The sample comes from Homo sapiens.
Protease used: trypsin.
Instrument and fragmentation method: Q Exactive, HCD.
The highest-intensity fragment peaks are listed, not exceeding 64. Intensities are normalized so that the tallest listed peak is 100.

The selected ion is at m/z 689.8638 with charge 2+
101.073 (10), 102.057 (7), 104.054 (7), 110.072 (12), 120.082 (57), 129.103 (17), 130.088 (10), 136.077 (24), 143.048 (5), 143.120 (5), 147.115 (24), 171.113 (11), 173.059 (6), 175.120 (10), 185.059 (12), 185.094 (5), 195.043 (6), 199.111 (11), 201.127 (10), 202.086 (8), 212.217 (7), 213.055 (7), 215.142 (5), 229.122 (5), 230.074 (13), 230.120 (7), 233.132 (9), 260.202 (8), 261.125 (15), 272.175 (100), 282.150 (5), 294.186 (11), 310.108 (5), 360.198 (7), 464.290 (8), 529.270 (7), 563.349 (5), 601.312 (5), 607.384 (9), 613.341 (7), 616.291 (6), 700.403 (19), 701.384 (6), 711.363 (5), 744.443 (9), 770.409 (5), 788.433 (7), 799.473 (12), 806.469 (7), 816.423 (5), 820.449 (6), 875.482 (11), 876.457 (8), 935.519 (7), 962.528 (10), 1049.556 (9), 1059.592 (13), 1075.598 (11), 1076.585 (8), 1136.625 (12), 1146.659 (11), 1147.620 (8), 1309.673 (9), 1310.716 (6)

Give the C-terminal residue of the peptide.
R, arginine.

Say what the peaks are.
175.120 y1; 272.175 y2; 700.403 y6; 799.473 y7; 962.528 y8; 1059.592 y9; 173.059 b2; 120.082 imm(F); 136.077 imm(Y)

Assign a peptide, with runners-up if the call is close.
GDFPYVSILDPR, 99%